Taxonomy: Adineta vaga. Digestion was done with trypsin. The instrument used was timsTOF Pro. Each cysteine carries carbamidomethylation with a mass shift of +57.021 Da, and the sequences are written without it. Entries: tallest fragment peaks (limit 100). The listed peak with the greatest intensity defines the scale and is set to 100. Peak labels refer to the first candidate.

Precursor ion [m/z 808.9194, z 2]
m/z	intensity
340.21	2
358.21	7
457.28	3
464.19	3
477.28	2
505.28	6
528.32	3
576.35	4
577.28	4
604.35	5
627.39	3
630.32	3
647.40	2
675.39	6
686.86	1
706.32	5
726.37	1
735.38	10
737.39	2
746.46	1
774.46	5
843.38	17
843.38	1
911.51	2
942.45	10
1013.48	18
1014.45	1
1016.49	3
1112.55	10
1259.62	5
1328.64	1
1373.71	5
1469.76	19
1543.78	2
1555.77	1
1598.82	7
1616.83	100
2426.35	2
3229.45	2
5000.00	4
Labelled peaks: 464.19: y(3) +CER; 577.28: y(4) +I; 706.32: y(5) +E; 843.38: y(6) +H; 942.45: y(7) +V; 1013.48: y(8) +A; 1112.55: y(9) +V; 1259.62: y(10) +F; 630.32: y(10)^2; 686.86: y(11)^2 +L; 1469.76: y(12) +P; 735.38: y(12)^2; 358.21: b(3) +FPL; 505.28: b(4) +F; 604.35: b(5) +V; 675.39: b(6) +A; 774.46: b(7) +V; 911.51: b(8) +H; 726.37: y(12)-H2O^2; 477.28: a(4); 576.35: a(5); 647.40: a(6); 746.46: a(7); 1616.83: p; 457.28: internal PLFV; 528.32: internal PLFVA
Match: FPLFVAVHEICER
Assignment confidence: confident, 99%
PTMs: only the fixed ones
Calculated monoisotopic mass: 1615.8181 Da
Share of listed intensity explained: 87%
Bond coverage: 10 of 12
Neutral mass: 1615.824 Da
Residues whose order the peaks leave open: C11-R13